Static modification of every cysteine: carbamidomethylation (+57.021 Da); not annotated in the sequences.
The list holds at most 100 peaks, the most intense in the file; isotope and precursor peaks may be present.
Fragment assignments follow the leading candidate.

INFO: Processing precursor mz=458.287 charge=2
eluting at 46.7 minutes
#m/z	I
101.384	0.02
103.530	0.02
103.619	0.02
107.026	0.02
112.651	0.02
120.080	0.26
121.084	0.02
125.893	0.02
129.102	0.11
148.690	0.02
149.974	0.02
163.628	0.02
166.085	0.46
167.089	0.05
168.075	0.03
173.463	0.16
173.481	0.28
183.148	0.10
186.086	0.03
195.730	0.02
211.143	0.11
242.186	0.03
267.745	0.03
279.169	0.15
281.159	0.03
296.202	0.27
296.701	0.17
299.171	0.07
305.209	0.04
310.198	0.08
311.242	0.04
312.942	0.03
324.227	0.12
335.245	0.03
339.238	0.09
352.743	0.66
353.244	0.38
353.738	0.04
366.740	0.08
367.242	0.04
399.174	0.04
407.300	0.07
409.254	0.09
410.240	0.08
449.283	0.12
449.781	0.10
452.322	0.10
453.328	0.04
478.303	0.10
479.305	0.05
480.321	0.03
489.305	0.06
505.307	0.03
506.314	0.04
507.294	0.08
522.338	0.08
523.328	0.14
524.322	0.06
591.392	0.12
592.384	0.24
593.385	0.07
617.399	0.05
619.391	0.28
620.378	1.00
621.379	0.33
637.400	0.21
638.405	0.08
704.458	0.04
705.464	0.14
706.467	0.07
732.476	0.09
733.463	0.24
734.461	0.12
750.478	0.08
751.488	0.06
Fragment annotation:
166.085	y(1)
279.169	y(2)
489.305	y(4)
617.399	y(5)
186.086	b(2)
299.171	b(3)
524.322	b(5)
637.400	b(6)
750.478	b(7)
168.075	b(2)-H2O
281.159	b(3)-H2O
409.254	b(4)-H2O
410.240	b(4)-NH3
507.294	b(5)-NH3
619.391	b(6)-H2O
620.378	b(6)-NH3
310.198	b(6)-H2O^2
732.476	b(7)-H2O
733.463	b(7)-NH3
366.740	b(7)-H2O^2
449.283	parent-H2O^2
183.148	internal PI-CO
211.143	internal PI
242.186	internal LK
324.227	internal PII
339.238	internal LKP
452.322	internal LKPI
120.080	immonium F
121.084	immonium F M+1
167.089	y(1) M+1
367.242	b(7)-H2O^2 M+1
449.781	parent-H2O^2 M+1
453.328	internal LKPI M+1
621.379	b(6)-NH3 M+1
638.405	b(6) M+1
734.461	b(7)-NH3 M+1
751.488	b(7) M+1
Best match: QGLKPIIF (prob. 99%)
Modifications: none
Chemical formula: C45H74N10O10
Explained intensity: 58%
Bonds covered: 6 of 7
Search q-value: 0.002
Precursor neutral mass: 914.559 Da
Cleavage: one end was not made by the enzyme
Order taken from the database: Q1-G2

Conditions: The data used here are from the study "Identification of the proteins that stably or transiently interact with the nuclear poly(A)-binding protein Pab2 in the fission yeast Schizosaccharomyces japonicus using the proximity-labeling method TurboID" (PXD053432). This one is from Schizosaccharomyces japonicus. The study asks which proteins stably or transiently associate with the nuclear poly(A)-binding protein Pab2 in fission yeast Schizosaccharomyces japonicus, as part of work on Pab2's role in centromeric heterochromatin. Biotinylated proteins from a strain expressing Pab2-TurboID were compared with those from the untagged parental strain. Experimental condition: material: vegetative cells; genotype: parental strain (untagged); treatment: no bait (parental control); extract: streptavidin enrichment of biotinylated proteins. The digest was prepared with trypsin. Which instrument and fragmentation? Orbitrap Fusion and HCD.